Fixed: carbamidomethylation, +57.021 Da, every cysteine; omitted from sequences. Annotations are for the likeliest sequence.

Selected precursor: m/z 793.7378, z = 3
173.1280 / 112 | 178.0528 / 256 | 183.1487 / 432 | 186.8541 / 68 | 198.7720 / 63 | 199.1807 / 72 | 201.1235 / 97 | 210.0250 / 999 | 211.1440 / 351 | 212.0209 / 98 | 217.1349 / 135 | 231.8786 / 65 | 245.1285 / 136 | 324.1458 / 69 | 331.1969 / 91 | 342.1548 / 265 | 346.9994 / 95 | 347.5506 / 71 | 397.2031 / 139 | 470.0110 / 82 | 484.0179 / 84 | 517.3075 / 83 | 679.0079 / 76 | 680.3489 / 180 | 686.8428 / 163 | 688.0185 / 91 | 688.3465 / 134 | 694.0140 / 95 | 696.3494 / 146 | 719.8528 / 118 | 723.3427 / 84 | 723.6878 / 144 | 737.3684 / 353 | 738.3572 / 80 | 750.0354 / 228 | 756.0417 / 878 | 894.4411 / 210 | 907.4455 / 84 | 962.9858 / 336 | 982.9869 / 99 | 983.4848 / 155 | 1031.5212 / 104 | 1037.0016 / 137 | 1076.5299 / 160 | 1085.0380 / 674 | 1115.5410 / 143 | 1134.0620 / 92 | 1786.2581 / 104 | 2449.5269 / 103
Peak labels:
y2: 342.15
y6: 696.35
y7++: 397.20
y8: 894.44
y19++: 1085.04
y19+++: 723.69
y20+++: 756.04
b2: 211.14
b18++: 962.99
y2-H2O: 324.15
y19-NH3++: 1076.53
a2: 183.15
Call: IPPFSLESNKDEKTPPSGLHW
Chance of being right: 90%
Formula: C109H163N27O33
Matched intensity: 42%
Bond coverage: 7 of 20
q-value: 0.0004
Residues the ladder does not order: P3-K13, P16-G18, H20-W21

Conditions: Species listed for the study: Homo sapiens and Mus musculus. Proteins were digested with trypsin. Tandem mass spectra were obtained on Q Exactive.